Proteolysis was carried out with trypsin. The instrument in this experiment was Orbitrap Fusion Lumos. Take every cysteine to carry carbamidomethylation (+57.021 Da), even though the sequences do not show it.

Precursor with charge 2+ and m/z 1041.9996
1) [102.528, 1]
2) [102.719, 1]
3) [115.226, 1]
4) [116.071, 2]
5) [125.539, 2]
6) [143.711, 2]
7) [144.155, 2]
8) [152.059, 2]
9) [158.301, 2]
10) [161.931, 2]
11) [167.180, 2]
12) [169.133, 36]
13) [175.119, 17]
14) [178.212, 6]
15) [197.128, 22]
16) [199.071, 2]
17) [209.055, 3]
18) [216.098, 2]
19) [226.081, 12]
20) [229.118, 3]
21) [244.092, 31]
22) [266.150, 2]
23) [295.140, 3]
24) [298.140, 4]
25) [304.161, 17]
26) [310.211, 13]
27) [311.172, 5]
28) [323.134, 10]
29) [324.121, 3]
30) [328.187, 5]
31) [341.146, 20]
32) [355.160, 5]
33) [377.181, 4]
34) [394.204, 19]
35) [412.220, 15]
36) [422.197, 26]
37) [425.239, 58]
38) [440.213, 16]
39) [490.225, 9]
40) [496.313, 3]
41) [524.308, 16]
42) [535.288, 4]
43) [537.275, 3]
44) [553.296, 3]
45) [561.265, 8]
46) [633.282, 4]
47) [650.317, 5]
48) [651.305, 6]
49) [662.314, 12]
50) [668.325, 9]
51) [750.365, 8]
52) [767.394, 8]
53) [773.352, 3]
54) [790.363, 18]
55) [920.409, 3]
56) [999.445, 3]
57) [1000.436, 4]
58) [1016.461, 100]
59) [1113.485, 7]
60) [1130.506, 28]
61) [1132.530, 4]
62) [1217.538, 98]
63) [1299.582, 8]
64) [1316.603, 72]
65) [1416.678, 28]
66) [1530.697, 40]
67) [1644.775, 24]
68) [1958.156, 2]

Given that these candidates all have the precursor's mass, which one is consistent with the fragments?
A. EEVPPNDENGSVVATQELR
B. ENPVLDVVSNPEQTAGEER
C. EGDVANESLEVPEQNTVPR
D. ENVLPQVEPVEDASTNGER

Candidate B, ENPVLDVVSNPEQTAGEER. Matched b and y ions: 1 for A, 17 for B, 1 for C and 5 for D.

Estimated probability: 99%
Peak annotations:
int. PV-CO: 169.133
y1: 175.119
int. PV: 197.128
a2: 216.098
b2-H2O: 226.081
int. LD: 229.118
b2: 244.092
y2: 304.161
int. PVL: 310.211
int. NPV: 311.172
b3-H2O: 323.134
b3-NH3: 324.121
int. VLD: 328.187
b3: 341.146
int. PEQ: 355.160
a4: 412.220
int. PVLD: 425.239
b4: 440.213
y4: 490.225
int. PVLDV: 524.308
b5-H2O: 535.288
b5: 553.296
y5: 561.265
b6-H2O: 650.317
y6: 662.314
b6: 668.325
b7-NH3: 750.365
b7: 767.394
y7: 790.363
y9-NH3: 999.445
y9: 1016.461
y10-NH3: 1113.485
y10: 1130.506
y11: 1217.538
y12-NH3: 1299.582
y12: 1316.603
y14: 1530.697